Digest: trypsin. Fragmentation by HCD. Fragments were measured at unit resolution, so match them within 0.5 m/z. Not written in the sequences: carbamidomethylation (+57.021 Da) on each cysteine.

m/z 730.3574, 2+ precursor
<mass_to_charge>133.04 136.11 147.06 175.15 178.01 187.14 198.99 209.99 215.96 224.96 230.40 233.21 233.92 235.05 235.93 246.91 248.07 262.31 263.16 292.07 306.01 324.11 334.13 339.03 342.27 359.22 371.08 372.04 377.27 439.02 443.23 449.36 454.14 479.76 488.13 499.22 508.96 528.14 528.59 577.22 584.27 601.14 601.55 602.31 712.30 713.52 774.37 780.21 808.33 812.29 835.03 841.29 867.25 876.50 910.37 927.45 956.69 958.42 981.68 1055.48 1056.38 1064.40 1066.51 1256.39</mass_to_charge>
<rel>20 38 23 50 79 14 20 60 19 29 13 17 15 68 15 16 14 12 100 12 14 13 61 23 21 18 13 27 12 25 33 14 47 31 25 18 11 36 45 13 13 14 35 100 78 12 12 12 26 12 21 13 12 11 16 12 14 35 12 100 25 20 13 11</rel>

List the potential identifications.
VYAAPPSGDPAGETK
Conf.: 0.99

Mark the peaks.
1055.48 y11, 263.16 b2, 602.31 y6, 235.05 a2, 334.13 b3, 528.59 y11 2+, 136.11 imm Y, 958.42 y10, 479.76 y10 2+, 1056.38 y11 isotope, 147.06 y1, 359.22 y7 2+ or y3-H2O, 584.27 y6-H2O, 927.45 a10, 774.37 y8, 377.27 y3

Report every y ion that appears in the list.
y1, y3, y6, y8, y10 and y11.

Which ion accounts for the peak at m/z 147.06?
m/z 147.06 is y1: the last residue (K), charge 1+.

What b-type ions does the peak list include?
b2 and b3.